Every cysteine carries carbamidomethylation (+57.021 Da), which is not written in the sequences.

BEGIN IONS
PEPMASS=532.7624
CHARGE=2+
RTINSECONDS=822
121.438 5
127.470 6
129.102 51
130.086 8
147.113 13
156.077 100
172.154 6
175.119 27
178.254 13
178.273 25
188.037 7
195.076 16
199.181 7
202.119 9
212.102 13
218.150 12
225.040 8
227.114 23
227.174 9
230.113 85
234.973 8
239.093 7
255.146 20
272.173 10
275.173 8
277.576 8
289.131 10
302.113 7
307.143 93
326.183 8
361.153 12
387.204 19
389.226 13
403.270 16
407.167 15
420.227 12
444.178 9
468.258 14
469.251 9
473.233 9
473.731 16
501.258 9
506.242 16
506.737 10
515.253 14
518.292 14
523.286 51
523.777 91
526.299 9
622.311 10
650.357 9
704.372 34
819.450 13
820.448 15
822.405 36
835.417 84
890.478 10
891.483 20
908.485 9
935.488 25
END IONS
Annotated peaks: y1 +K 147.11 | y2 +Q 275.17 | y3 +K 403.27 | y4 +D 518.29 | y5 +W 704.37 | y6 +M 835.42 | b2 +TQ 230.11 | b3 +M 361.15 | y1-H2O 129.10 | y1-NH3 130.09 | y7-H2O^2+ 473.23 | y7-NH3^2+ 473.73 | b2-H2O 212.10 | a2 202.12
Candidate: TQMWDKQK
Match confidence: 99%
Molecular formula: C46H73N13O14S | Monoisotopic mass: 1063.5121 Da | Precursor error: -1.7 ppm | Matched intensity: 30% | Bonds covered: 6 of 7 | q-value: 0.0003 | Protein's organism: Mus musculus | Order not shown by the fragments: T1-Q2

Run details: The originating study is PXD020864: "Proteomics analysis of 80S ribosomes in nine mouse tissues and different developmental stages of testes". Source species: Mus musculus. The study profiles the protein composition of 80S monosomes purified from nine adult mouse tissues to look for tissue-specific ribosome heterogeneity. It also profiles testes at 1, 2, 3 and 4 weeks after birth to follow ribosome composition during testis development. Peptides were generated by digestion with trypsin. Measured on Orbitrap Fusion Lumos (HCD).